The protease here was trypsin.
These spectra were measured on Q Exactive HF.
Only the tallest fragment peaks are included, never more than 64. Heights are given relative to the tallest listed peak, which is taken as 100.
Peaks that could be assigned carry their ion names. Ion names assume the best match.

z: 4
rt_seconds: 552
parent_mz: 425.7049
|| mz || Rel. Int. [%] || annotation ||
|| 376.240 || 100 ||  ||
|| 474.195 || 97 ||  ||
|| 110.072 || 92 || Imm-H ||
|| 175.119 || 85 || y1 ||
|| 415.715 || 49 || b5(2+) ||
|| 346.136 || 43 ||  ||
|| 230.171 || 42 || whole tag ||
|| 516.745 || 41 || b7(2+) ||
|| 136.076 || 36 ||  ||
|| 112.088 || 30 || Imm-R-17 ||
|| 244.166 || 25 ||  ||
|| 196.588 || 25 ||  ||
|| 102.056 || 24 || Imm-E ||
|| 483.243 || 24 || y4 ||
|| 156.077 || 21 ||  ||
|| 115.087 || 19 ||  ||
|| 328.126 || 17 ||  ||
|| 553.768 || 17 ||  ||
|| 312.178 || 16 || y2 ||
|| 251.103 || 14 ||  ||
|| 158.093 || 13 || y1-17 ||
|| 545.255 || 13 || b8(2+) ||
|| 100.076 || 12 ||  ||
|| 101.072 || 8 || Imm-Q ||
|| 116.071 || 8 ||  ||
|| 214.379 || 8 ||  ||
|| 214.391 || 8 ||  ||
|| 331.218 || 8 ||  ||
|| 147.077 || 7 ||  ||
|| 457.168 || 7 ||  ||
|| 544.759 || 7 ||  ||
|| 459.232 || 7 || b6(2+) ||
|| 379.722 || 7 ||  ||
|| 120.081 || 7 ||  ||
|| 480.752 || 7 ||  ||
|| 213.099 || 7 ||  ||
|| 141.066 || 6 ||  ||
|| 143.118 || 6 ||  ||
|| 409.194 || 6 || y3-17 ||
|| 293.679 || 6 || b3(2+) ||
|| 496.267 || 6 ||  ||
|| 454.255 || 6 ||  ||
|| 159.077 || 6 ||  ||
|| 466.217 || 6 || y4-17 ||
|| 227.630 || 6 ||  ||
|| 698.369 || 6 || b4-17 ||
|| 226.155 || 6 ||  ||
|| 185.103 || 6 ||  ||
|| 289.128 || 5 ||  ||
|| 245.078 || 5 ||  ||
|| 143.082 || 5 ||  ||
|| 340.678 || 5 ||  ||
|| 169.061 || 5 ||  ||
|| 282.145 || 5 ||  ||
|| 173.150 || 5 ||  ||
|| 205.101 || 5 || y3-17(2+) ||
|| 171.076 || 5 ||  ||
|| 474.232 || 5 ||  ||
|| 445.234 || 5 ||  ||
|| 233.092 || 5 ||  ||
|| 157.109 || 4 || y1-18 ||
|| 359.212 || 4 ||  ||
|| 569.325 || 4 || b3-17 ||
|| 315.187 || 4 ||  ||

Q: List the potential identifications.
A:
* (+229.16)-AEREDSDGQGNHR [0.99]

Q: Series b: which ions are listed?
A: b3, b5, b6, b7 and b8.

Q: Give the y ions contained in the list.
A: y1, y2 and y4.

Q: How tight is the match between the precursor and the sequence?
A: The calculated m/z comes out at 425.7041, for an error of +1.9 ppm.

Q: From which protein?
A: Solute carrier family 12 member 4 (Slc12a4, Q9JIS8), residues 32 to 44.